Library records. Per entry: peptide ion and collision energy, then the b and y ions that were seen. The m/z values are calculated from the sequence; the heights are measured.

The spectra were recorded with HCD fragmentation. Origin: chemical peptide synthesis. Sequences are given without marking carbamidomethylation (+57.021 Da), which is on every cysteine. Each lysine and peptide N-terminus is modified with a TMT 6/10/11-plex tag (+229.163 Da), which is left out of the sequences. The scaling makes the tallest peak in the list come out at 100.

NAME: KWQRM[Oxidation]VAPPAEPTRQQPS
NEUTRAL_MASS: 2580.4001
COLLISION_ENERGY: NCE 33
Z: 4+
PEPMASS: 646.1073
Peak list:
106.050   3 (y1)
203.103   70 (y2)
294.218   3 (b1 2+)
331.161   2 (y3)
353.227   2 (b4 3+)
402.239   2 (b5 3+)
407.214   38 (y7 2+)
435.262   4 (b6 3+)
458.941   40 (b7 3+)
491.292   60 (b8 3+)
523.643   11 (b9 3+)
529.337   2 (b4 2+)
547.322   36 (b10 3+)
590.336   59 (b11 3+)
602.855   2 (b5 2+)
604.307   22 (y11 2+)
615.321   10 (y5)
652.389   9 (b6 2+)
687.908   41 (b7 2+)
708.403   6 (b14 3+)
716.369   10 (y6)
736.434   5 (b8 2+)
751.089   4 (b15 3+)
793.776   35 (b16 3+)
813.421   100 (y7)
820.479   16 (b10 2+)
885.000   17 (b11 2+)
942.464   11 (y8)
1013.501   9 (y9)
1110.554   10 (y10)
1207.607   6 (y11)

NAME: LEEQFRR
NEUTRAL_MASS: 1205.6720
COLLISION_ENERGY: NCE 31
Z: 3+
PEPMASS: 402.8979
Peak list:
166.114   2 (y2 2+)
175.119   74 (y1)
239.648   8 (y3 2+)
303.677   61 (y4 2+)
331.220   2 (y2)
343.254   72 (b1)
368.198   48 (y5 2+)
432.720   18 (y6 2+)
472.297   100 (b2)
478.288   4 (y3)
516.787   34 (b6 2+)
601.339   59 (b3)
606.347   2 (y4)
729.398   14 (b4)
735.390   2 (y5)
864.432   2 (y6)
876.466   6 (b5)

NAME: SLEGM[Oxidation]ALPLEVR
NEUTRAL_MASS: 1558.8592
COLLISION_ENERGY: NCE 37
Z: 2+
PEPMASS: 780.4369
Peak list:
175.119   54 (y1)
274.187   100 (y2)
317.202   43 (b1)
403.230   4 (y3)
430.286   24 (b2)
516.314   2 (y4)
559.329   34 (b3)
613.367   26 (y5)
616.350   17 (b4)
726.451   12 (y6)
763.386   7 (b5)
797.488   22 (y7)
834.423   16 (b6)
947.507   12 (b7)
1001.545   2 (y9)
1130.587   1 (y10)
1286.686   2 (b10)
1385.755   1 (b11)

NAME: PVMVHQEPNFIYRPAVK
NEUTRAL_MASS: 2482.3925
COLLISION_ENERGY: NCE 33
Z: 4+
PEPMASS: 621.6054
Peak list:
322.221   1 (y4 2+)
376.276   6 (y1)
397.233   21 (b5 2+)
400.271   1 (y5 2+)
426.291   4 (b2)
461.263   31 (b6 2+)
475.344   1 (y2)
478.620   6 (y10 3+)
481.803   4 (y6 2+)
525.784   41 (b7 2+)
538.345   5 (y7 2+)
557.332   16 (b3)
610.007   12 (y13 3+)
611.879   6 (y8 2+)
614.329   5 (b13 3+)
631.332   3 (b9 2+)
643.434   10 (y4)
656.400   34 (b4)
668.901   7 (y9 2+)
704.866   3 (b10 2+)
717.427   100 (y10 2+)
761.408   2 (b11 2+)
781.948   30 (y11 2+)
793.459   11 (b5)
845.978   26 (y12 2+)
914.507   4 (y13 2+)
1050.560   2 (b7)

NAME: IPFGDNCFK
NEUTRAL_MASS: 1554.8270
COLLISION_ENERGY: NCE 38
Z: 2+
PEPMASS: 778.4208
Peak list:
343.254   100 (b1)
376.276   31 (y1)
440.307   4 (b2)
523.344   20 (y2)
558.771   1 (y7 2+)
587.375   3 (b3)
607.297   8 (y8 2+)
683.375   12 (y3)
759.424   6 (b5)
797.418   24 (y4)
873.467   1 (b6)
912.445   4 (y5)
969.466   14 (y6)
1033.497   1 (b7)
1116.535   6 (y7)
1213.587   42 (y8)